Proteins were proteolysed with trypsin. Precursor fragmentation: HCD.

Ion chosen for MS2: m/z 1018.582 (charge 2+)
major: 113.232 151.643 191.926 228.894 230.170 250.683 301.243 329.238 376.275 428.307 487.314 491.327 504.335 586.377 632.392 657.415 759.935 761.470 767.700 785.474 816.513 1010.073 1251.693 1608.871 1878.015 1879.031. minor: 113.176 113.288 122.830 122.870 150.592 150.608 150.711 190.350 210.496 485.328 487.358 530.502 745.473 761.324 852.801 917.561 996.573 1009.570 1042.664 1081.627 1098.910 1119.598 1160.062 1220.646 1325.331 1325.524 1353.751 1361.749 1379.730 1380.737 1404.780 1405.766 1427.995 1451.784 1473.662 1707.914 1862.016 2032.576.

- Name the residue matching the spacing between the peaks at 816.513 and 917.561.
  Subtraction gives 101.048, which matches the residue mass of threonine (T) (101.048).

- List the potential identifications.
  (tmt)-VVGTAQGNYTALQQK(tmt)
Reliability: secure, 99%

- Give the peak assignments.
  230.170 -> intact tag | 301.243 -> a1 | 329.238 -> b1 | 376.275 -> y1 | 428.307 -> b2 | 485.328 -> b3 | 504.335 -> y2 | 586.377 -> b4 | 632.392 -> y3 | 657.415 -> b5 | 745.473 -> y4 | 785.474 -> b6 | 816.513 -> y5 | 917.561 -> y6 | 1009.570 -> precursor-H2O++ | 1010.073 -> precursor-NH3++ | 1119.598 -> b9 | 1220.646 -> b10 | 1251.693 -> y9 | 1404.780 -> b12 | 1707.914 -> y14

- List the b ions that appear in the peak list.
  b1, b2, b3, b4, b5, b6, b9, b10 and b12.

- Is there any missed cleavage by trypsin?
  Zero.

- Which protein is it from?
  ABC transporter substrate-binding protein (CYJ91_04450, A0A0E3CQZ4), residues 77 to 91; it is shared, with other genes numbering 1.